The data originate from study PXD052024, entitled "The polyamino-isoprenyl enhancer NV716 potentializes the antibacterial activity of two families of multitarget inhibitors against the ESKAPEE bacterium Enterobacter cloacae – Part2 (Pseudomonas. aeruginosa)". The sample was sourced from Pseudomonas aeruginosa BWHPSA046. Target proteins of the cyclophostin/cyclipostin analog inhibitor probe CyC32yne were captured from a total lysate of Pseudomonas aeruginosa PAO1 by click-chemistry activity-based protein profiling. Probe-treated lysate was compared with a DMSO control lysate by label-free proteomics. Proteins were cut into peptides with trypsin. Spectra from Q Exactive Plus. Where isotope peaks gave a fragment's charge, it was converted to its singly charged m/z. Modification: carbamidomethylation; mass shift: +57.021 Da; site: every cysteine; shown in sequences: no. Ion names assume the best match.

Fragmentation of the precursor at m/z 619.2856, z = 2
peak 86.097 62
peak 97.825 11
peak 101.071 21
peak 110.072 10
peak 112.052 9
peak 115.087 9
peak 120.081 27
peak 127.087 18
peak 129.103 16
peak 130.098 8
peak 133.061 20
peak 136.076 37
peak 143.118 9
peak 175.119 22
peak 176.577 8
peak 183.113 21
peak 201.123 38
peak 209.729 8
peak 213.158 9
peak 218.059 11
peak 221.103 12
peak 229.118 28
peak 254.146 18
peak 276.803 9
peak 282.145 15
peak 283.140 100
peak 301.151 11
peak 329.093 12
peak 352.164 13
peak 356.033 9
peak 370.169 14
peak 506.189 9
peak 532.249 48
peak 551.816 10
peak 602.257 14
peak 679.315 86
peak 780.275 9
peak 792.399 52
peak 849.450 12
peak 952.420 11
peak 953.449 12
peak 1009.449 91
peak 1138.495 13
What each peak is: 175.119 -> y1+ +R, 532.249 -> y5+, 679.315 -> y6+ +F, 792.399 -> y7+ +L, 952.420 -> y8+ +C, 1009.449 -> y9+ +G, 1138.495 -> y10+ +E, 229.118 -> b2+ +VE, 201.123 -> a2+, 218.059 -> GC internal, 86.097 -> L/I immonium, 120.081 -> F immonium
Best hit: VEGCLFGNGER (prob. 0.99)
PTMs: only the fixed ones; Chemical formula: C51H80N16O18S; Mass error: +0.7 ppm; Bonds covered: 7 of 10; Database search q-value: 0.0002; Organism: Pseudomonas aeruginosa; Precursor neutral mass: 1236.557 Da; Residues whose order the peaks leave open: G7-E10